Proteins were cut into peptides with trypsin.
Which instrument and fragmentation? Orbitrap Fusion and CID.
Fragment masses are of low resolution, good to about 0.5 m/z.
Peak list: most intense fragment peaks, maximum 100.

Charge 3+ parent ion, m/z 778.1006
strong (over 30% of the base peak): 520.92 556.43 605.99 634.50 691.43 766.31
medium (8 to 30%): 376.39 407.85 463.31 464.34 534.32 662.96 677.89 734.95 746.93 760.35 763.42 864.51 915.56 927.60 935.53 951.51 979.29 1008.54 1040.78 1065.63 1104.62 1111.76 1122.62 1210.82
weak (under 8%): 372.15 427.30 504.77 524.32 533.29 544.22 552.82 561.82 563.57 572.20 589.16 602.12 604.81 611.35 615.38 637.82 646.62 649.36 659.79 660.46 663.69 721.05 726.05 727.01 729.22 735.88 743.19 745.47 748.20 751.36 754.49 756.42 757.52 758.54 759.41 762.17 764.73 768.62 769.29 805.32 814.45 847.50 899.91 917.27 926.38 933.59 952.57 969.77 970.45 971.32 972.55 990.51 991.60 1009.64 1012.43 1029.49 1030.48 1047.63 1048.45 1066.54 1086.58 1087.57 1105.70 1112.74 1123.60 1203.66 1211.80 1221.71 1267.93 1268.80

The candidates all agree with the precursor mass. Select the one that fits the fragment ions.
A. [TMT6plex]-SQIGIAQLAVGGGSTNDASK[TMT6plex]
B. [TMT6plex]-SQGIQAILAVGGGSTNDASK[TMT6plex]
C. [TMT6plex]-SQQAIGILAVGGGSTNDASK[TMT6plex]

Best fit: B

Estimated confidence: very strong
Peak identities: 376.39: y(1) +K[TMT6plex], 463.31: y(2) +S, 534.32: y(3) +A, 649.36: y(4) +D, 763.42: y(5) +N, 864.51: y(6) +T, 951.51: y(7) +S, 1008.54: y(8) +G, 1065.63: y(9) +G, 1122.62: y(10) +G, 561.82: y(10)^2+, 1221.71: y(11) +V, 611.35: y(11)^2+, 760.35: y(14)^2+ +ILA, 615.38: b(4), 814.45: b(6) +QA, 407.85: b(6)^2+, 927.60: b(7) +I, 464.34: b(7)^2+, 1040.78: b(8) +L, 520.92: b(8)^2+, 1111.76: b(9) +A, 556.43: b(9)^2+, 1210.82: b(10) +V, 605.99: b(10)^2+, 1267.93: b(11) +G, 634.50: b(11)^2+, 662.96: b(12)^2+ +G, 691.43: b(13)^2+ +G, 734.95: b(14)^2+ +S, 979.29: b(19)^2+, 745.47: y(5)-H2O, 847.50: y(6)-NH3, 1104.62: y(10)-H2O, 427.30: b(2)-H2O, 935.53: b(18)^2+ or y(18)-H2O^2+, 952.57: y(7) 13C, 1009.64: y(8) 13C, 1066.54: y(9) 13C, 1105.70: y(10)-H2O 13C, 1112.74: b(9) 13C, 1123.60: y(10) 13C, 1211.80: b(10) 13C, 1268.80: b(11) 13C